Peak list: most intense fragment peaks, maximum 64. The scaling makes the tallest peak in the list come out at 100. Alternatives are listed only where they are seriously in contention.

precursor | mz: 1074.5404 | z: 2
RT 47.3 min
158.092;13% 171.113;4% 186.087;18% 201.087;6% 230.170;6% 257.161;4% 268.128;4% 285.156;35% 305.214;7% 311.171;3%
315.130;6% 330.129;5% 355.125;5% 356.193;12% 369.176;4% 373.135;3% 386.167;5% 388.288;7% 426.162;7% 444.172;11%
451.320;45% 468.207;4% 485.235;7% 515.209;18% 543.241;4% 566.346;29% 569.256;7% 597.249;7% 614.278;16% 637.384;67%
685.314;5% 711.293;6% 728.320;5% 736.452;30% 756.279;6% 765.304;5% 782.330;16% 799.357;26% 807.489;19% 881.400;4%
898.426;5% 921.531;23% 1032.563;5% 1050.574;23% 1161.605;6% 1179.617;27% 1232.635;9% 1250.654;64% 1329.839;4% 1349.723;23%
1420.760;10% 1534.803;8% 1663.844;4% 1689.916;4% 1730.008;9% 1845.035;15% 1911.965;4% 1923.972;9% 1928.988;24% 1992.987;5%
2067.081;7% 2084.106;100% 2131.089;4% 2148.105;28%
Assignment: NAVAEENAVAEENAVADK(tmtpro)
Match confidence: high
Mods: a TMTpro tag on K18
Elemental formula: C83[13C]7H147N23[15N]2O35
Calculated monoisotopic mass: 2147.0667 Da
Precursor mass error: -0.2 ppm
Backbone bonds with an ion: 16 of 17
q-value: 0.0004
Source protein: Outer kinetochore KNL1 complex subunit ZWINT (Zwint, Q8VIL3)
Location: 13-30
Neutral mass: 2147.066 Da
Ion assignments: 158.092: a(2); 171.113: int(AV); 186.087: b(2); 201.087: int(AE); 257.161: a(3); 268.128: b(3)-NH3; 285.156: b(3); 305.214: cleaved tag; 315.130: int(ENA); 330.129: int(AEE); 355.125: int(EEN-H2O); 356.193: b(4); 373.135: int(EEN); 444.172: int(AEEN); 451.320: y(1); 468.207: b(5)-NH3; 485.235: b(5); 566.346: y(2); 597.249: b(6)-NH3; 614.278: b(6); 637.384: y(3); 711.293: b(7)-NH3; 728.320: b(7); 736.452: y(4); 782.330: b(8)-NH3; 799.357: b(8); 807.489: y(5); 881.400: b(9)-NH3; 898.426: b(9); 921.531: y(6); 1032.563: y(7)-H2O; 1050.574: y(7); 1161.605: y(8)-H2O; 1179.617: y(8); 1232.635: y(9)-H2O; 1250.654: y(9); 1349.723: y(10); 1420.760: y(11); 1534.803: y(12); 1663.844: y(13)

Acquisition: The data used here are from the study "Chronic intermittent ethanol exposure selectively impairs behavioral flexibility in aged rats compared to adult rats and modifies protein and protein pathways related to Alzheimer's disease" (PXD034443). Source organism: Rattus norvegicus. Conditions of this sample: material: hippocampus; time: young adult (8 weeks old at start); tmt mix: ethanol gavage and water gavage rats; fraction: 20. Digestion of the proteins employed trypsin. Note that the instrument was Q Exactive HF.